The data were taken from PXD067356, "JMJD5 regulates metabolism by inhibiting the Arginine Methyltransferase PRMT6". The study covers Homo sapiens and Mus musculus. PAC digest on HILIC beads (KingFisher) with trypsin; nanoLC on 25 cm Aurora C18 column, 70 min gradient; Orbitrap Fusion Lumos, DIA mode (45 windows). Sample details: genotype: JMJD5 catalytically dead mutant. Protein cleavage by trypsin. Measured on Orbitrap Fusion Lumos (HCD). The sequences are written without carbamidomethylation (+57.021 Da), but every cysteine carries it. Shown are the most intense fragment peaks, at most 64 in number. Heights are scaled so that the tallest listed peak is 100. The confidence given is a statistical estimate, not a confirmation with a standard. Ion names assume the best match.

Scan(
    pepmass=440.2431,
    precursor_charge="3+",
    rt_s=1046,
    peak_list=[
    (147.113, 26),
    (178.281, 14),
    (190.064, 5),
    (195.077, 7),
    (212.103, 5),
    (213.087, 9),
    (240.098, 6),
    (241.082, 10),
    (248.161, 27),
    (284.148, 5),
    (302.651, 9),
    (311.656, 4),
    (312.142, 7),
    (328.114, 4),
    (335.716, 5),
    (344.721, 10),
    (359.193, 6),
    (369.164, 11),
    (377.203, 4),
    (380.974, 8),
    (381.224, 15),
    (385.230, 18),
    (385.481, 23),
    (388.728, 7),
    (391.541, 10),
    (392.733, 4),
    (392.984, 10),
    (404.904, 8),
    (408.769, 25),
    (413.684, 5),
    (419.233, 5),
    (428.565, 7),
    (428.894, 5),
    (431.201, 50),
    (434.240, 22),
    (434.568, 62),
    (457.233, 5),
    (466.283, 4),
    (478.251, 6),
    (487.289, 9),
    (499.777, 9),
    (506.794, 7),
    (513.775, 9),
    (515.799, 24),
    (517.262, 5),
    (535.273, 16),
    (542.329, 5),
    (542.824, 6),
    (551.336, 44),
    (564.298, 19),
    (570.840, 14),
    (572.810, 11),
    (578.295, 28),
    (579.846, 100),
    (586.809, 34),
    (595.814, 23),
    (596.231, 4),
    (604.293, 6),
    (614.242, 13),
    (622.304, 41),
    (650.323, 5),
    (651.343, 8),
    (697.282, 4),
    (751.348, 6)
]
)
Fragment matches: 147.113 y1 +K | 408.769 y6 2+ | 466.283 y7 2+ +D | 551.336 y9 2+ +GI | 579.846 y10 2+ +G | 586.809 b10 2+ | 542.329 y9-H2O 2+ | 542.824 y9-NH3 2+ | 570.840 y10-H2O 2+ | 457.233 b8-NH3 2+ | 513.775 b9-NH3 2+ | 578.295 b10-NH3 2+ | 190.064 a2 | 434.240 precursor-H2O 3+ | 434.568 precursor-NH3 3+
Ranking:
#1 CGGIDK(me3)RTIEK [0.70]
Neutral mass: 1317.707 Da